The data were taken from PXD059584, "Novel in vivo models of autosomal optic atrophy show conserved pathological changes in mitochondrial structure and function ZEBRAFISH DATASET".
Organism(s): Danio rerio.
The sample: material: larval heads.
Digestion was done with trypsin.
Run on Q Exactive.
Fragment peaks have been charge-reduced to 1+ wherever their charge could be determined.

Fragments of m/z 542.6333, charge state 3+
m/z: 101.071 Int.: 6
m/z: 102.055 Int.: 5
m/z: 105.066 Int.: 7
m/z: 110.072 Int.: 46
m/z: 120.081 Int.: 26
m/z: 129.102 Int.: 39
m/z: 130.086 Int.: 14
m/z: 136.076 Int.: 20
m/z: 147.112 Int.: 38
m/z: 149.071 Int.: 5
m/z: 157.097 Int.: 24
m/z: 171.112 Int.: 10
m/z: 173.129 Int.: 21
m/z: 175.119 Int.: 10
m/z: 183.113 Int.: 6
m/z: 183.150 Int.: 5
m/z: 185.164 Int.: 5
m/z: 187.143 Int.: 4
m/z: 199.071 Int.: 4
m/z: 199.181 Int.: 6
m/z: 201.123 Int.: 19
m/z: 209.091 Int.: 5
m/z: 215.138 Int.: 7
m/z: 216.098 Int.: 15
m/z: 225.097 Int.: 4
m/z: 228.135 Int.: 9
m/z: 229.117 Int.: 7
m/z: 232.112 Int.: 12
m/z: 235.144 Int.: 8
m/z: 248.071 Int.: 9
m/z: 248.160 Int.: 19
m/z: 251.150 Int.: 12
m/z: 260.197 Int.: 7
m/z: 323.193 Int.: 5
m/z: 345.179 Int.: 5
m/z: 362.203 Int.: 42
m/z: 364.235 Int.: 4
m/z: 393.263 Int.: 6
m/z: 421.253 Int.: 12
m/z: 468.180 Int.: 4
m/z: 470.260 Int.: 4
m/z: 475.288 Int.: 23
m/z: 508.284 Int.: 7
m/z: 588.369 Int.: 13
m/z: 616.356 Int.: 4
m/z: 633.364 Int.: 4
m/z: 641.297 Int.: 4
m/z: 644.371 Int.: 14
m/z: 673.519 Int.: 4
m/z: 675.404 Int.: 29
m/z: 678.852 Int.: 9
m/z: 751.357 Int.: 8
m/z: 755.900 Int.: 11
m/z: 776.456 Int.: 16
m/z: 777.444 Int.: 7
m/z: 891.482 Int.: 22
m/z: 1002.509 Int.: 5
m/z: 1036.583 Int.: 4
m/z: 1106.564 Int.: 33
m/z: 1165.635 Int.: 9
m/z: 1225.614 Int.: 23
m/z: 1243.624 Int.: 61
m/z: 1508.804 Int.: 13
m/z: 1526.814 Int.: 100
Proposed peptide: VGLLHSQN[Deamidated]TSLINTK
P(correct): 50%
Other candidates: VGLLHSQN[Deamidated]TSLLNTK, probability 50%
Ions assigned (first sequence):
m/z: 101.071 Int.: 6 Q immonium
m/z: 102.055 Int.: 5 ?
m/z: 105.066 Int.: 7 ?
m/z: 110.072 Int.: 46 H immonium
m/z: 120.081 Int.: 26 ?
m/z: 129.102 Int.: 39 a2
m/z: 130.086 Int.: 14 y1-NH3
m/z: 136.076 Int.: 20 ?
m/z: 147.112 Int.: 38 y1
m/z: 149.071 Int.: 5 ?
m/z: 157.097 Int.: 24 b2
m/z: 171.112 Int.: 10 int(GL)
m/z: 173.129 Int.: 21 int(SL-CO)
m/z: 175.119 Int.: 10 ?
m/z: 183.113 Int.: 6 int(SL-H2O)
m/z: 183.150 Int.: 5 ?
m/z: 185.164 Int.: 5 ?
m/z: 187.143 Int.: 4 ?
m/z: 199.071 Int.: 4 ?
m/z: 199.181 Int.: 6 ?
m/z: 201.123 Int.: 19 int(SL)
m/z: 209.091 Int.: 5 ?
m/z: 215.138 Int.: 7 ?
m/z: 216.098 Int.: 15 int(SQ)
m/z: 225.097 Int.: 4 int(HS)
m/z: 228.135 Int.: 9 int(IN)
m/z: 229.117 Int.: 7 ?
m/z: 232.112 Int.: 12 ?
m/z: 235.144 Int.: 8 ?
m/z: 248.071 Int.: 9 ?
m/z: 248.160 Int.: 19 y2
m/z: 251.150 Int.: 12 int(LH)
m/z: 260.197 Int.: 7 ?
m/z: 323.193 Int.: 5 ?
m/z: 345.179 Int.: 5 y3-NH3
m/z: 362.203 Int.: 42 y3
m/z: 364.235 Int.: 4 int(LLH)
m/z: 393.263 Int.: 6 ?
m/z: 421.253 Int.: 12 int(GLLH)
m/z: 468.180 Int.: 4 int(HSQN[Deamidated])
m/z: 470.260 Int.: 4 ?
m/z: 475.288 Int.: 23 y4
m/z: 508.284 Int.: 7 ?
m/z: 588.369 Int.: 13 y5
m/z: 616.356 Int.: 4 ?
m/z: 633.364 Int.: 4 ?
m/z: 641.297 Int.: 4 ?
m/z: 644.371 Int.: 14 ?
m/z: 673.519 Int.: 4 ?
m/z: 675.404 Int.: 29 y6
m/z: 678.852 Int.: 9 y12++
m/z: 751.357 Int.: 8 ?
m/z: 755.900 Int.: 11 ?
m/z: 776.456 Int.: 16 y7
m/z: 777.444 Int.: 7 ?
m/z: 891.482 Int.: 22 y8
m/z: 1002.509 Int.: 5 y9-NH3
m/z: 1036.583 Int.: 4 ?
m/z: 1106.564 Int.: 33 y10
m/z: 1165.635 Int.: 9 ?
m/z: 1225.614 Int.: 23 y11-H2O
m/z: 1243.624 Int.: 61 y11
m/z: 1508.804 Int.: 13 y14-H2O
m/z: 1526.814 Int.: 100 y14